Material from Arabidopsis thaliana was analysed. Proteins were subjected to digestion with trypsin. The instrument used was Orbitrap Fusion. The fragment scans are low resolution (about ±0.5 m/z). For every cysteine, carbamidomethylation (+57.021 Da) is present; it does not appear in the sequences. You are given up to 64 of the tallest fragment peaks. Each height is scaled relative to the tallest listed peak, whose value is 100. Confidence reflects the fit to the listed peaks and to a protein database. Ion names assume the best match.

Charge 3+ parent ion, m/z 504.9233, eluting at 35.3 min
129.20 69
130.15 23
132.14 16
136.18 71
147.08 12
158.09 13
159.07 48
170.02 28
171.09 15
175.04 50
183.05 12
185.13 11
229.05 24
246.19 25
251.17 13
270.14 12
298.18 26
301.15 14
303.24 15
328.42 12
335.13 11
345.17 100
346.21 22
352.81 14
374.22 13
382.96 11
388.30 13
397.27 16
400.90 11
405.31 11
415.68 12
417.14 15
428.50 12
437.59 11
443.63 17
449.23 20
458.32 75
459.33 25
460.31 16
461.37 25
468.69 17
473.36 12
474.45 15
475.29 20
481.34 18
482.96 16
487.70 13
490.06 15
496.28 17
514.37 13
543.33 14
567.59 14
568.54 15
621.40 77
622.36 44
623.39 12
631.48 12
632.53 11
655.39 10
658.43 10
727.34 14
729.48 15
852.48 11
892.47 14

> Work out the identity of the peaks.
y1 +R 175.04; y2 +A 246.19; y3 +V 345.17; y4 +L 458.32; y5 +Y 621.40; y7^2 +SM(ox) 428.50; b7 892.47; b2-NH3 298.18; b6-H2O 727.34; y1-NH3 or b2^2 158.09; b4 or y9^2 543.33; imm Y 136.18; imm W 159.07; y4 isotope 459.33

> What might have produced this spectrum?
WKLDDSM(ox)YLVAR, 99%

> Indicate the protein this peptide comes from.
Eukaryotic translation initiation factor 3 subunit D (At5g44320, Q9FKV6), residues 379 to 390; number of other genes with the same peptide: 1.

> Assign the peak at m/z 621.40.
m/z: 621.40 | Ion: y5 | Description: the last 5 residues (YLVAR), charge 1+